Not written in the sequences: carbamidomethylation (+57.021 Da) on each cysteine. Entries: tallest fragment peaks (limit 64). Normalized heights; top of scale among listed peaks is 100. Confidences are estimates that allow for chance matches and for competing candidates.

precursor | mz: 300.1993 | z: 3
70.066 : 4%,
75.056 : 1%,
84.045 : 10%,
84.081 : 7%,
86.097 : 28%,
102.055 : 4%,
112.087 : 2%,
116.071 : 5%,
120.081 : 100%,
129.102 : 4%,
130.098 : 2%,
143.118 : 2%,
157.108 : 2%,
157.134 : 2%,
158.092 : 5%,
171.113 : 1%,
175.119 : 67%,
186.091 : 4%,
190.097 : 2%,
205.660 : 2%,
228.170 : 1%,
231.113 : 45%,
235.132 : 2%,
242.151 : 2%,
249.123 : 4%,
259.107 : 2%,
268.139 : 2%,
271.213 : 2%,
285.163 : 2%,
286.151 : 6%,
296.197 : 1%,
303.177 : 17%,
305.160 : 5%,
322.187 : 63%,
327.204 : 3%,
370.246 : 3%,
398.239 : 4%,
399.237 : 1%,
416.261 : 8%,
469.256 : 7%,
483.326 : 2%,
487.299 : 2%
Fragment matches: 175.119 y1, 303.177 y2, 416.261 y3, 487.299 y4, 483.326 b5, 157.108 y1-H2O, 158.092 y1-NH3, 286.151 y2-NH3, 399.237 y3-NH3, 271.213 a3, 242.151 internal GLA, 370.246 internal KGLA, 84.045 immonium Q-NH3, 84.081 immonium K-NH3, 86.097 immonium L/I, 112.087 immonium R-NH3
Leading candidate: LKGLALQR
How sure: almost certain
Next best: none found
Modifications: none
Matched intensity: 38%
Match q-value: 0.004
Organism: Mus musculus
Order not shown by the fragments: L1-L4

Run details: Source organism: Mus musculus. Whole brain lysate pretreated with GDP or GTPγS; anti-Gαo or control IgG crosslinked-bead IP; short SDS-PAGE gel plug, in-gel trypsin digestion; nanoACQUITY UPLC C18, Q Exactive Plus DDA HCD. Sample conditions: material: whole brain lysate immunoprecipitate; treatment: anti-Gαo IP, GTPγS; dose: 100 µM nucleotide; extract: gel plug in-gel tryptic digest. The protease used was trypsin. The mass spectrometer was Q Exactive Plus.